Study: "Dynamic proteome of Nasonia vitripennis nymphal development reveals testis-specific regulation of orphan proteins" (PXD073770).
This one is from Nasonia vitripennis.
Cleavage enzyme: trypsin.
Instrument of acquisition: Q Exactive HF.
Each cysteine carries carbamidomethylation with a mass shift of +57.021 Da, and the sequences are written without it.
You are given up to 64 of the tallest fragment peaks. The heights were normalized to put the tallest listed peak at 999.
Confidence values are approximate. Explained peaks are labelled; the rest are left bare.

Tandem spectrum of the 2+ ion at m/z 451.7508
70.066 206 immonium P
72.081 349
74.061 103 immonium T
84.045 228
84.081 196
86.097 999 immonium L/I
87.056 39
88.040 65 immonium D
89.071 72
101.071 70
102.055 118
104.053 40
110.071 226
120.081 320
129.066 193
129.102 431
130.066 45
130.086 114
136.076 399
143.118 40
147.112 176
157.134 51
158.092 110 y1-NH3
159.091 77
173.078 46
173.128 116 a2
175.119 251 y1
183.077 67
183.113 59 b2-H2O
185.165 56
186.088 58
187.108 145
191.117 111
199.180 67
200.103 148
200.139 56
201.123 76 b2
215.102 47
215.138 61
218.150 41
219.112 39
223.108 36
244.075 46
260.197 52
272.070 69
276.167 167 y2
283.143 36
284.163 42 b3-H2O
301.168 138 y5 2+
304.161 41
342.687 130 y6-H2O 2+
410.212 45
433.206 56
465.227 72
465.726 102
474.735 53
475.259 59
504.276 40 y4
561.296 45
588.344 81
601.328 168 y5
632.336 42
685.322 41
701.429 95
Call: ISTPIDTR, toss-up / SITPDITR, toss-up
Precursor neutral mass: 901.487 Da